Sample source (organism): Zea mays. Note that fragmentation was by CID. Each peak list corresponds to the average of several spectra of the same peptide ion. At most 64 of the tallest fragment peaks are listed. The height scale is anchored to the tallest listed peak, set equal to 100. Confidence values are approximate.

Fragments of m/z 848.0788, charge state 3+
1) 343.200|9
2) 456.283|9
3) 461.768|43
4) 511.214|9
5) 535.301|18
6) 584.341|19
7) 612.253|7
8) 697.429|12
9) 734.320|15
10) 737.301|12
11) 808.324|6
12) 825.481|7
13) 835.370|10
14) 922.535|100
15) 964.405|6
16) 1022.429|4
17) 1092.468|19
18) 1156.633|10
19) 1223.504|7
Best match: NVVC[Carbamidomethyl]NFTEGAMYSFPQIQLPAR - 99%
Modifications: carbamidomethylation on C4; Formula: C113H172N30O33S2; Theoretical neutral mass: 2541.2145 Da; Intensity explained: 88%
Explained peaks:
- 343.20: y3
- 456.28: y4
- 461.77: y8(2+)
- 535.30: y9(2+)
- 584.34: y5
- 697.43: y6
- 734.32: b6
- 825.48: y7
- 835.37: b7
- 922.54: y8
- 964.41: b8
- 1092.47: b10
- 1156.63: y10
- 1223.50: b11